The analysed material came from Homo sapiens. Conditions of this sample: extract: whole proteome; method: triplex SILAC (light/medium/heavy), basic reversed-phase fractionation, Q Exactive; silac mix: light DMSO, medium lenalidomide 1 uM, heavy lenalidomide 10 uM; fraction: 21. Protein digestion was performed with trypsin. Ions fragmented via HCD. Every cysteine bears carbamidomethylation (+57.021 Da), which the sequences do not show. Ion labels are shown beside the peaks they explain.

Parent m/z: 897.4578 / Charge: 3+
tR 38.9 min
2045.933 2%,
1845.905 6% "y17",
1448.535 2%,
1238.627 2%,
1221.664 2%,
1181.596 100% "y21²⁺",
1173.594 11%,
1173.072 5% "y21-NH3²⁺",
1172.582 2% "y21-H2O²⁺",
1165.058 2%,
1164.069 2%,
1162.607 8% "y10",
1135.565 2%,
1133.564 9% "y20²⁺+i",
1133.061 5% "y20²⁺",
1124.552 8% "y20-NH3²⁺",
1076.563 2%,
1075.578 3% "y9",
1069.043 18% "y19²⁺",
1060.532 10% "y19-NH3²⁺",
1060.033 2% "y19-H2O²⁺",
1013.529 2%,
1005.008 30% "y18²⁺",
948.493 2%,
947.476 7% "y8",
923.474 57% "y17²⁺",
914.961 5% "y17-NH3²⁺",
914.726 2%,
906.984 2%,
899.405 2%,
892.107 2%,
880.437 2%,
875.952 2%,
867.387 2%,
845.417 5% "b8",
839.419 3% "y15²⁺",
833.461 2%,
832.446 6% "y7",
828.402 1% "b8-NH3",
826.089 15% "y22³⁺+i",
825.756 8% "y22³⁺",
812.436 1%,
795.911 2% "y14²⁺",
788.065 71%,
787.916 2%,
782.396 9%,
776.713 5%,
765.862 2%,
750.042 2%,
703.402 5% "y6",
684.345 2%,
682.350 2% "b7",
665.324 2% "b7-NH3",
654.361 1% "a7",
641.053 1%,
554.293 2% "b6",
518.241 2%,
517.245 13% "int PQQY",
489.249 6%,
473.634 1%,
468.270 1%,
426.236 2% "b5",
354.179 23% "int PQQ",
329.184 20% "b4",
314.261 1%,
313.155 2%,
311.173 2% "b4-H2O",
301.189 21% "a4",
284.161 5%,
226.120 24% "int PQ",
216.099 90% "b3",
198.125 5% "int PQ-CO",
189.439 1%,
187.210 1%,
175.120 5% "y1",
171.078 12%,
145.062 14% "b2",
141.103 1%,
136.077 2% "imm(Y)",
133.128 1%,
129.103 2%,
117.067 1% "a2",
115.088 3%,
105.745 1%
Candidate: SGALPQQYPASGENKSKDESQSLLR
ID confidence: 99%
Precursor error: +7.7 ppm
Bonds covered: 15 of 24
Protein: Zinc finger transcription factor Trps1 (TRPS1, Q9UHF7)
Location: 863-887
Neutral mass: 2689.352 Da